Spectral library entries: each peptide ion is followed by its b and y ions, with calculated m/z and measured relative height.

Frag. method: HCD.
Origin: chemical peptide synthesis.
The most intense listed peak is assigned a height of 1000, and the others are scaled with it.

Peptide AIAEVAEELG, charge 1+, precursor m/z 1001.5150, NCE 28
185.128; 150 [b(2)]
189.123; 40 [y(2)]
256.166; 240 [b(3)]
318.166; 40 [y(3)]
385.208; 1000 [b(4)]
447.209; 30 [y(4)]
484.277; 700 [b(5)]
518.246; 30 [y(5)]
555.314; 420 [b(6)]
617.314; 30 [y(6)]
684.356; 500 [b(7)]
813.399; 580 [b(8)]
926.483; 70 [b(9)]

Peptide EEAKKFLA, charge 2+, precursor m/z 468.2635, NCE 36
203.139; 1000 [y(2)]
259.092; 683 [b(2)]
339.221; 517 [y(6)(2+)]
350.207; 300 [y(3)]
423.740; 467 [b(7)(2+)]
478.302; 800 [y(4)]
586.320; 300 [b(5)]
606.397; 517 [y(5)]
677.434; 900 [y(6)]
733.388; 400 [b(6)]

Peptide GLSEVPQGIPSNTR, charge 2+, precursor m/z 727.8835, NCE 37
171.113; 110 [b(2)]
175.119; 30 [y(1)]
258.145; 90 [b(3)]
276.167; 20 [y(2)]
387.187; 80 [b(4)]
390.210; 10 [y(3)]
477.242; 20 [y(4)]
485.259; 70 [y(9)(2+)]
486.256; 20 [b(5)]
574.294; 470 [y(5)]
687.378; 30 [y(6)]
744.400; 170 [y(7)]
872.458; 60 [y(8)]
969.511; 1000 [y(9)]
1068.580; 40 [y(10)]
1284.654; 10 [y(12)]

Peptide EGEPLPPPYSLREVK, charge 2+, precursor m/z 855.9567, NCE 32
147.113; 40 [y(1)]
187.071; 30 [b(2)]
246.181; 20 [y(2)]
316.114; 80 [b(3)]
413.167; 70 [b(4)]
496.282; 130 [y(8)(2+)]
526.251; 100 [b(5)]
531.325; 20 [y(4)]
544.809; 460 [y(9)(2+)]
593.335; 850 [y(10)(2+)]
623.304; 20 [b(6)]
644.409; 10 [y(5)]
698.403; 30 [y(12)(2+)]
731.441; 30 [y(6)]
791.435; 30 [y(14)(2+)]
894.504; 20 [y(7)]
991.557; 210 [y(8)]
1088.610; 320 [y(9)]
1185.663; 1000 [y(10)]
1298.747; 30 [y(11)]
1395.799; 70 [y(12)]

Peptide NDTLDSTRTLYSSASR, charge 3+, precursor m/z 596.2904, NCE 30
175.119; 60 [y(1)]
230.077; 300 [b(2)]
331.125; 90 [b(3)]
420.220; 30 [y(4)]
507.252; 170 [y(5)]
571.302; 80 [y(10)(2+)]
614.818; 410 [y(11)(2+)]
670.315; 180 [y(6)]
672.331; 980 [y(12)(2+)]
728.873; 870 [y(13)(2+)]
779.397; 1000 [y(14)(2+)]
806.876; 80 [b(15)(2+)]
836.910; 180 [y(15)(2+)]
884.447; 40 [y(8)]
1004.464; 20 [b(9)]

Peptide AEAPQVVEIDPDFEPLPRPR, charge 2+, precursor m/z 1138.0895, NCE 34
175.119; 40 [y(1)]
201.087; 50 [b(2)]
272.124; 20 [b(3)]
272.172; 50 [y(2)]
497.235; 60 [b(5)]
525.326; 50 [y(4)]
596.304; 150 [b(6)]
612.330; 710 [y(10)(2+)]
695.372; 130 [b(7)]
726.386; 40 [y(12)(2+)]
735.462; 190 [y(6)]
824.415; 70 [b(8)]
937.499; 60 [b(9)]
1002.531; 120 [y(17)(2+)]
1011.573; 340 [y(8)]
1038.050; 150 [y(18)(2+)]
1052.526; 80 [b(10)]
1126.600; 10 [y(9)]
1223.653; 1000 [y(10)]
1338.680; 20 [y(11)]
1451.764; 10 [y(12)]
1679.875; 20 [y(14)]

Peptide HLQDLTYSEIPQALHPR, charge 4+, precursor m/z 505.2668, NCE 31
137.082; 40 [y(3)(3+)]
175.119; 40 [y(1)]
205.119; 10 [y(3)(2+)]
247.622; 10 [b(4)(2+)]
251.150; 150 [b(2)]
272.172; 210 [y(2)]
273.493; 20 [y(7)(3+)]
304.164; 10 [b(5)(2+)]
354.687; 150 [b(6)(2+)]
361.209; 70 [y(6)(2+)]
379.209; 60 [b(3)]
409.231; 150 [y(3)]
409.735; 1000 [y(7)(2+)]
437.567; 10 [y(11)(3+)]
466.277; 150 [y(8)(2+)]
494.236; 480 [b(4)]
522.315; 110 [y(4)]
530.799; 30 [y(9)(2+)]
547.286; 90 [y(14)(3+)]
574.315; 120 [y(10)(2+)]
593.352; 250 [y(5)]
607.320; 270 [b(5)]
655.846; 30 [y(11)(2+)]
706.370; 10 [y(12)(2+)]
708.367; 150 [b(6)]
721.410; 120 [y(6)]
818.463; 780 [y(7)]
871.431; 20 [b(7)]
931.547; 30 [y(8)]
1060.590; 10 [y(9)]
1087.505; 20 [b(9)]
1147.622; 10 [y(10)]

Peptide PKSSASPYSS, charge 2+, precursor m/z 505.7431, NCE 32
106.050; 180 [y(1)]
193.082; 510 [y(2)]
226.155; 50 [b(2)]
313.187; 60 [b(3)]
328.174; 400 [b(7)(2+)]
400.219; 60 [b(4)]
453.198; 110 [y(4)]
471.256; 70 [b(5)]
558.288; 1000 [b(6)]
655.341; 100 [b(7)]
818.404; 380 [b(8)]

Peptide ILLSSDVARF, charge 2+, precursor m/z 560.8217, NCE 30
227.175; 750 [b(2)]
322.187; 20 [y(2)]
340.259; 60 [b(3)]
393.224; 50 [y(3)]
427.292; 10 [b(4)]
447.738; 30 [y(8)(2+)]
492.293; 100 [y(4)]
607.320; 80 [y(5)]
694.352; 230 [y(6)]
781.384; 690 [y(7)]
894.468; 1000 [y(8)]
1007.552; 130 [y(9)]

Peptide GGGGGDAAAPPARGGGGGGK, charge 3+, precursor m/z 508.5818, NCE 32
115.050; 50 [b(2)]
147.113; 20 [y(1)]
172.072; 60 [b(3)]
204.134; 10 [y(2)]
229.093; 50 [b(4)]
286.115; 30 [b(5)]
401.142; 30 [b(6)]
407.220; 70 [y(10)(2+)]
455.746; 1000 [y(11)(2+)]
472.179; 20 [b(7)]
491.265; 430 [y(12)(2+)]
526.783; 310 [y(13)(2+)]
543.216; 20 [b(8)]
562.302; 280 [y(14)(2+)]
619.815; 100 [y(15)(2+)]
648.326; 80 [y(16)(2+)]
676.837; 50 [y(17)(2+)]
705.348; 30 [y(18)(2+)]
716.380; 10 [y(9)]
813.433; 150 [y(10)]
910.485; 240 [y(11)]
981.522; 30 [y(12)]
1052.560; 10 [y(13)]

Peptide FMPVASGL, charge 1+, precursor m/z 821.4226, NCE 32
189.123; 130 [y(2)]
276.155; 60 [y(3)]
279.116; 380 [b(2)]
347.193; 200 [y(4)]
376.169; 160 [b(3)]
446.261; 40 [y(5)]
475.237; 60 [b(4)]
543.314; 1000 [y(6)]
546.274; 70 [b(5)]
633.307; 40 [b(6)]
674.354; 30 [y(7)]

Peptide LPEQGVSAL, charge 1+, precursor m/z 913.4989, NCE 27
203.139; 10 [y(2)]
211.144; 100 [b(2)]
290.171; 30 [y(3)]
340.187; 120 [b(3)]
389.239; 10 [y(4)]
446.261; 20 [y(5)]
468.245; 450 [b(4)]
525.267; 310 [b(5)]
574.320; 240 [y(6)]
624.335; 1000 [b(6)]
703.362; 60 [y(7)]
711.367; 370 [b(7)]
782.404; 540 [b(8)]
800.415; 490 [y(8)]

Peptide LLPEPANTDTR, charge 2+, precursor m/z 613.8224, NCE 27
227.175; 80 [b(2)]
276.167; 130 [y(2)]
387.691; 360 [y(7)(2+)]
452.212; 20 [y(8)(2+)]
492.241; 20 [y(4)]
500.738; 1000 [y(9)(2+)]
557.280; 40 [y(10)(2+)]
606.284; 30 [y(5)]
677.321; 20 [y(6)]
774.374; 720 [y(7)]
903.417; 40 [y(8)]
1000.469; 370 [y(9)]

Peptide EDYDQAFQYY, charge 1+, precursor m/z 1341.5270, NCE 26
182.081; 70 [y(1)]
245.077; 40 [b(2)]
345.145; 110 [y(2)]
408.140; 60 [b(3)]
473.203; 130 [y(3)]
523.167; 130 [b(4)]
620.271; 150 [y(4)]
651.226; 310 [b(5)]
691.309; 60 [y(5)]
722.263; 1000 [b(6)]
819.367; 50 [y(6)]
869.331; 760 [b(7)]
934.394; 40 [y(7)]
997.390; 670 [b(8)]
1097.457; 30 [y(8)]
1160.453; 600 [b(9)]